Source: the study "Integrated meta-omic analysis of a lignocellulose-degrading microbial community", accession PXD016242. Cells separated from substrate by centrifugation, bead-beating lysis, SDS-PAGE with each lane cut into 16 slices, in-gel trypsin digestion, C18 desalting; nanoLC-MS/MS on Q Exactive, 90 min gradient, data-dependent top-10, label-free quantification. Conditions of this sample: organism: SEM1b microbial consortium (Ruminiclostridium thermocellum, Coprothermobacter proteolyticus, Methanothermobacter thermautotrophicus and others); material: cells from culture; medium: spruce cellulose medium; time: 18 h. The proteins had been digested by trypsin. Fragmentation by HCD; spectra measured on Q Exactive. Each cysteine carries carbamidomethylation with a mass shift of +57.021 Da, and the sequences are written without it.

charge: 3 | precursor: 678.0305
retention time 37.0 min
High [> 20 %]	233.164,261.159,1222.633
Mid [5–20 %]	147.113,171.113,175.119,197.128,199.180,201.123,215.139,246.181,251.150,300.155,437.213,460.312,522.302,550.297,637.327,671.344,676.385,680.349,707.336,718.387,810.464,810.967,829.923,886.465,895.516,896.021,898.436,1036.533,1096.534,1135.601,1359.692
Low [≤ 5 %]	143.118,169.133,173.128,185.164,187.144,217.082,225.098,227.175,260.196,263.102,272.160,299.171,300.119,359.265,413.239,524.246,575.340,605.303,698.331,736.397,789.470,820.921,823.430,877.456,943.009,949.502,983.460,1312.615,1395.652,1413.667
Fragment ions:
y1+ +K: 147.113
y2+ +V: 246.181
y3+ +I: 359.265
y4+ +T: 460.312
y5+ +D: 575.340
y6+ +T: 676.385
y7+ +L: 789.470
y8+ +C: 949.502
y9+ +S: 1036.533
y10+ +V: 1135.601
y11+ +S: 1222.633
y12+ +H: 1359.692
y12++: 680.349
y15++ +GEI: 829.923
y16++ +L: 886.465
y17++ +L: 943.009
b2+ +FL: 261.159
y12-H2O++: 671.344
y15-H2O++: 820.921
y16-H2O++: 877.456
a2+: 233.164
int(LG-CO): 143.118
int(LG): 171.113
int(LT-CO): 187.144
int(LT-H2O): 197.128
int(LL-CO): 199.180
int(LT): 215.139
int(TD): 217.082
int(HS): 225.098
int(LL): 227.175
int(IH): 251.150
int(LGE): 300.155
int(LLGE): 413.239
int(GEIH): 437.213
Top candidate: FLLGEIHSVSCLTDTIVK, 99%
Modified residues: only the fixed ones
Theoretical neutral mass: 2031.0711 Da
Mass error: -0.7 ppm
Explained intensity: 73%
Backbone bonds with an ion: 15 of 17
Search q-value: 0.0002
Protein match: Oxidoreductase family, NAD-binding Rossmann fold protein (COPRO5265_1505, B5Y683)
Position in protein: 199-216
Taxon: Coprothermobacter proteolyticus
Measured neutral mass: 2031.070 Da
Order taken from the database: G4-I6